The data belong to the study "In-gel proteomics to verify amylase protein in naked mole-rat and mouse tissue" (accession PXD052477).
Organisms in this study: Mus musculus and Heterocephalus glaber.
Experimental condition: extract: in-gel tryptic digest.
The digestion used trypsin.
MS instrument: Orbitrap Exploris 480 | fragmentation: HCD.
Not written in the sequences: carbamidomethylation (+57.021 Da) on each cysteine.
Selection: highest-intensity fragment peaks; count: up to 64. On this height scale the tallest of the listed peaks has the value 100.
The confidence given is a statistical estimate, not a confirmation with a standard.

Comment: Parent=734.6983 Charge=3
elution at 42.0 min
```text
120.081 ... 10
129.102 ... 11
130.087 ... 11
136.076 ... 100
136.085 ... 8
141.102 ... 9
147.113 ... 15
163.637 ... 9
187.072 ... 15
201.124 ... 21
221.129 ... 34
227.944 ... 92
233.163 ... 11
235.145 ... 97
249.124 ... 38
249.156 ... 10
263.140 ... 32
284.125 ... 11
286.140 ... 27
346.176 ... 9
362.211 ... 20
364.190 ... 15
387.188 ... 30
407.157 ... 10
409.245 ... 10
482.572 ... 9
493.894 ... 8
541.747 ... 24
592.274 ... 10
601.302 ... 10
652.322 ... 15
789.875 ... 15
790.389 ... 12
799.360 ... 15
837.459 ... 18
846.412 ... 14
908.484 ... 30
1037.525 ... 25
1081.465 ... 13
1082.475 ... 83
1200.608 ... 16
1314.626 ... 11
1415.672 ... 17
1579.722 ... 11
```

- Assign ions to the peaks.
  147.11: y1 +K
409.25: y3 +YV
652.32: y5 +NE
837.46: y7 +GK
908.48: y8 +A
1037.53: y9 +E
1200.61: y10 +Y
1314.63: y11 +N
1415.67: y12 +T
789.88: y13(2+) +Y
846.41: y14(2+) +I
263.14: b2 +YV
364.19: b3 +T
129.10: y1-H2O
130.09: y1-NH3
592.27: y10-NH3(2+)
346.18: b3-H2O
235.15: a2
201.12: int. VT
221.13: int. TF-CO
249.12: int. TF
362.21: int. TFI
407.16: int. NYE
120.08: Imm-F
136.08: Imm-Y

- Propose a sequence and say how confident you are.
  YVTFIYTNYEAGKNEYVK (secure, 99%)

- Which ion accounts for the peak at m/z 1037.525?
  The peak at m/z 1037.525 is the ion y9, which here means the last 9 residues (EAGKNEYVK), charge 1+.

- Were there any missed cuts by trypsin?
  1: after K13.

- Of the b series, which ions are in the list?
  b2 and b3.